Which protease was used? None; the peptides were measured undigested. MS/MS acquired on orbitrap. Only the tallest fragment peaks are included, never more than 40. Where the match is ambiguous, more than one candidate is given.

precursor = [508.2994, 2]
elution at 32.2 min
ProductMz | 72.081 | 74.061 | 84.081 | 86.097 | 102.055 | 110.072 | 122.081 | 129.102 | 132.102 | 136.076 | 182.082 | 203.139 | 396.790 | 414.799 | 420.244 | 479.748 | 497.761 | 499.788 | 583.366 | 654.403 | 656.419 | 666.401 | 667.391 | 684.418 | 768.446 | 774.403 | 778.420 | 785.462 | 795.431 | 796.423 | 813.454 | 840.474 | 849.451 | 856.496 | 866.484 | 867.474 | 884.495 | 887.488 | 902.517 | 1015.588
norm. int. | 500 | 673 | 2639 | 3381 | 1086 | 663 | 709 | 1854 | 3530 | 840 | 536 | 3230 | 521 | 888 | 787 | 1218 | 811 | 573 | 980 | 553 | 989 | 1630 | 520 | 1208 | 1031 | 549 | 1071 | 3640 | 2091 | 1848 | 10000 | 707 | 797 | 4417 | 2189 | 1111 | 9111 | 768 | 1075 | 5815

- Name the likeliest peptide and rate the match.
  #1 KLRGQTEAL (confidence 98%)

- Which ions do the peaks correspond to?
  immonium T 74.061, immonium K-NH3 84.081, immonium L/I 86.097, immonium E 102.055, y1 132.102, y2 203.139, parent-NH3++ 499.788, b5 583.366, a6 656.419, b6-H2O 666.401, b6-NH3 667.391, b6 684.418, y7 774.403, a7 785.462, b7-NH3 796.423, b7 813.454, a8 856.496, b8-H2O 866.484, b8-NH3 867.474, b8 884.495, y8 887.488, parent 1015.588

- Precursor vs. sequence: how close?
  The deviation from the calculated m/z of 508.2984 is +2.0 ppm.

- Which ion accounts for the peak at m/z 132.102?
  For m/z 132.102, the assignment is y1: the last residue (L), charge 1+.